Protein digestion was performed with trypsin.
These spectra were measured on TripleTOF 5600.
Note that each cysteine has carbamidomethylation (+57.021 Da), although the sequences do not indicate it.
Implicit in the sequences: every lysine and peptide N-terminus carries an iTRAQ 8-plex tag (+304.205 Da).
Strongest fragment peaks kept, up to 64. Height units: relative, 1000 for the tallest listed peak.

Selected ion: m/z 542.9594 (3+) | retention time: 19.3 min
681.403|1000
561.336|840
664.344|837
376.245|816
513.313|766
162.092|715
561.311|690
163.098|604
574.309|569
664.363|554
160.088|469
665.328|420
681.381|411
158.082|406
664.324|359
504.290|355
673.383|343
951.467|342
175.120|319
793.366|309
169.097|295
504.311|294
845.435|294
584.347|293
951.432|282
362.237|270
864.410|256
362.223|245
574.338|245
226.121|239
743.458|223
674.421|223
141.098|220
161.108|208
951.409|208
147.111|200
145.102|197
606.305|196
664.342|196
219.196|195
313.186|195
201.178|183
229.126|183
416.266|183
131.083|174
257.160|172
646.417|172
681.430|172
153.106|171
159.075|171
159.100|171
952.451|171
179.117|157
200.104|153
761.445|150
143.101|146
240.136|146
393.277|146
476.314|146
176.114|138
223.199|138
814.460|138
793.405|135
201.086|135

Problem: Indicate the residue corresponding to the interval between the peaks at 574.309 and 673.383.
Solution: The step is 99.074; valine (V) has residue mass 99.068 and matches it.

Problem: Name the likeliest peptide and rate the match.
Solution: GPDVGDTPAPAVAR
ID confidence: confident, 99%

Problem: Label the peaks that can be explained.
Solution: 681.403 = y7, 513.313 = y5, 574.309 = b3, 673.383 = b4, 175.120 = y1, 845.435 = b6, 584.347 = y6, 362.237 = b1, 229.126 = y2-NH3, 416.266 = y4, 257.160 = y5++, 240.136 = int(APA)

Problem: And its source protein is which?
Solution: Wolframin ER transmembrane glycoprotein (WFS1, A0ABI7Y786), residues 51 to 64.

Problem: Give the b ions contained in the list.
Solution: b1, b3, b4 and b6.